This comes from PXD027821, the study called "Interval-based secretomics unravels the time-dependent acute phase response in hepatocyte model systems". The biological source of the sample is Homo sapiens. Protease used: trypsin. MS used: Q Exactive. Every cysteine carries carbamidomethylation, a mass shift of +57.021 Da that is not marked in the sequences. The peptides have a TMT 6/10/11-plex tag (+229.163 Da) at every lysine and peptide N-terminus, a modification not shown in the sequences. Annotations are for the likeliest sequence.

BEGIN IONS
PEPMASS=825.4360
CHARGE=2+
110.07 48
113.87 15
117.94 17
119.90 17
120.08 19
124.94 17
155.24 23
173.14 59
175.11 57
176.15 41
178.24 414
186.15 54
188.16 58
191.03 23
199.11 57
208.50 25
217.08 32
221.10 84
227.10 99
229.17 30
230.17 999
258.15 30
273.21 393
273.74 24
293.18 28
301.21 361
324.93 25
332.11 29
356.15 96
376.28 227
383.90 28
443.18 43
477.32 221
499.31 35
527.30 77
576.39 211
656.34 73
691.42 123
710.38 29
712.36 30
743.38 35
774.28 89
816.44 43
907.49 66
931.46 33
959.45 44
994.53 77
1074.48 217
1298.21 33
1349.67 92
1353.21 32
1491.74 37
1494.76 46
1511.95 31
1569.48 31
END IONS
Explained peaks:
199.11 → PE-CO internal
217.08 → ES internal
227.10 → PE internal
230.17 → intact tag
273.21 → a1
301.21 → b1
332.11 → SED internal
356.15 → PEE internal
376.28 → y1
443.18 → PEES internal
477.32 → y2
499.31 → a3
527.30 → b3
576.39 → y3
656.34 → b4
691.42 → y4
743.38 → b5
816.44 → p-H2O++
907.49 → y6
931.46 → a7
959.45 → b7
994.53 → y7
1074.48 → b8
1349.67 → y10
Leading candidate: APEESSEDVTK
Chance of being right: 99%
Other contenders: none close
Mods: only the fixed ones
Error: +0.8 ppm
Matched intensity: 71%
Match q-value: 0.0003
Protein match: DDB1- and CUL4-associated factor 6 (DCAF6, Q58WW2)
Neutral mass: 1648.857 Da
Stretches of unproven order: P2-E3, S6-E7